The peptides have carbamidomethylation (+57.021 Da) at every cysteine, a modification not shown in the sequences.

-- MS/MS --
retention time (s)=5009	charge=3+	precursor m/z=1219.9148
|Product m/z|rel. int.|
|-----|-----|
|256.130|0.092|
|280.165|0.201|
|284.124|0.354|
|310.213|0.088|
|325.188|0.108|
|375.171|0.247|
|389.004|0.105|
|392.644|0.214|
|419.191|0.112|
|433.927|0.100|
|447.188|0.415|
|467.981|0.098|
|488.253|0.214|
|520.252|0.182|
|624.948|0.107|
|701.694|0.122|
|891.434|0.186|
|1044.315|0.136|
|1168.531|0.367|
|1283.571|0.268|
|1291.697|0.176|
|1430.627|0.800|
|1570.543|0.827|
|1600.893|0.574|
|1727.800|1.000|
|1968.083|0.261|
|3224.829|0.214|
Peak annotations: y4 (520.252); y8 (891.434); y10 +NY (1168.531); y11 +D (1283.571); y12 +F (1430.627); y15 +PTV (1727.800); b3 +TCL (375.171); b4 +L (488.253); int(PGE) (284.124); int(PGEY) (447.188)
Interpretation: TCLLISYTTNAFPGEYVPTVFDNYSANVMVDR [good, 90%]
Mods: only the fixed ones
Backbone bonds with an ion: 8 of 31
Precursor neutral mass: 3656.723 Da

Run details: Taxon: Schistosoma mansoni. Experimental condition: material: esophageal fragment; time: adult, 45 days after mouse infection. Digested with trypsin.